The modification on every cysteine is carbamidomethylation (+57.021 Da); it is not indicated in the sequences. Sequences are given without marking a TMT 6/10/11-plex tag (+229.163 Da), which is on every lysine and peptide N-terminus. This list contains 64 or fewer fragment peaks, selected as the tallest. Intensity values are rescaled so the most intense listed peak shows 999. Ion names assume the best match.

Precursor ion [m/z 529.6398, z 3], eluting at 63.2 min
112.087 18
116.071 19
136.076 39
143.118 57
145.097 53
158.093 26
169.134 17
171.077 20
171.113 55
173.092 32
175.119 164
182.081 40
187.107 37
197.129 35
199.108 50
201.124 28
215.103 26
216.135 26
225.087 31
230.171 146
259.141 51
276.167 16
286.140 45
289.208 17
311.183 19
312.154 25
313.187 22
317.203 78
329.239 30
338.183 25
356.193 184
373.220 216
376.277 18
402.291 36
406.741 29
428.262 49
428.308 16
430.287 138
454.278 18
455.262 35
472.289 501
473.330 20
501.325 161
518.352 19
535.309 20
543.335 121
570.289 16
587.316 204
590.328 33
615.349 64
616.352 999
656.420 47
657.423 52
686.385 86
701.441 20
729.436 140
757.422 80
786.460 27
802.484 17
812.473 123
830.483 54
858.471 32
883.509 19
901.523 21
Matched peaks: 175.12 -> y1 +R, 276.17 -> y2 +T, 373.22 -> y3 +P, 472.29 -> y4 +V, 587.32 -> y5 +D, 686.39 -> y6 +V, 757.42 -> y7 +A, 858.47 -> y8 +T, 317.20 -> b1 +S, 430.29 -> b2 +L, 501.33 -> b3 +A, 616.35 -> b4 +D, 729.44 -> b5 +L, 830.48 -> b6 +T, 901.52 -> b7 +A, 158.09 -> y1-NH3, 259.14 -> y2-NH3, 356.19 -> y3-NH3, 454.28 -> y4-H2O, 455.26 -> y4-NH3, 570.29 -> y5-NH3, 812.47 -> b6-H2O, 883.51 -> b7-H2O, 289.21 -> a1, 402.29 -> a2, 473.33 -> a3, 701.44 -> a5, 802.48 -> a6, 143.12 -> internal AV-CO, 145.10 -> internal TA-CO, 169.13 -> internal VP-CO, 171.11 -> internal AV, 173.09 -> internal TA, 187.11 -> internal VD-CO, 197.13 -> internal VP, 199.11 -> internal PT, 215.10 -> internal VD, 286.14 -> internal AVD, 312.15 -> internal DVP, 112.09 -> Imm-R-NH3, 230.17 -> whole tag
Proposed sequence: SLADLTAVDVPTR (0.99)
Modified residues: only the fixed ones
Calculated mass: 1585.8878 Da
Mass error: +6.1 ppm
Bond coverage: 12 of 12
Taxon: Mus musculus
Neutral mass: 1585.898 Da

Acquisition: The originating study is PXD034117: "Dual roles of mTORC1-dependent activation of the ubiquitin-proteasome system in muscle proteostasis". Sample from Mus musculus. Experimental condition: material: skeletal muscle. Proteolysis: trypsin. For these measurements the instrument was Q Exactive HF.